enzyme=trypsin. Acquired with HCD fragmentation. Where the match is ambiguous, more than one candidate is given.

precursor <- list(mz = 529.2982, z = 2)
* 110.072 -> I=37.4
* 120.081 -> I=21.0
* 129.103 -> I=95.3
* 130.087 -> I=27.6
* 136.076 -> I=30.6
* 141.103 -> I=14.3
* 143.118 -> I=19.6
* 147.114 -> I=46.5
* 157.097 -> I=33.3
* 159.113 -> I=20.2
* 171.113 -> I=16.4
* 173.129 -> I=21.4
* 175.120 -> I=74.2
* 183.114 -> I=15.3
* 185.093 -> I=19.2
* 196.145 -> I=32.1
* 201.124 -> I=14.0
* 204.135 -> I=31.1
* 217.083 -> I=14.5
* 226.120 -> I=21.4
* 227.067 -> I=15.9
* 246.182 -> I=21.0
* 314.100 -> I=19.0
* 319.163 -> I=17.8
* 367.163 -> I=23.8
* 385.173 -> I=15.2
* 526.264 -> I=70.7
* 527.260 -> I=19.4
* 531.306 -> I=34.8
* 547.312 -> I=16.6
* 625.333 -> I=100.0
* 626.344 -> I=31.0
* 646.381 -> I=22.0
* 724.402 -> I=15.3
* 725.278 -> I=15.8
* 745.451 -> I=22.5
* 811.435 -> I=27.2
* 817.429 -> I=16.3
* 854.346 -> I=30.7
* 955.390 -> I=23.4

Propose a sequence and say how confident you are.
- QPSLSIIDGK (0.99)

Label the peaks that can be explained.
y1-H2O 129.103
y1-NH3 130.087
y1 147.114
y2 204.135
b2 226.120
y3 319.163
y7 745.451
Probably mixed in: EDSVVSTYR (2+, m/z 528.25): y1 175.120, y4 526.264, y5 625.333, y6 724.402, y7 811.435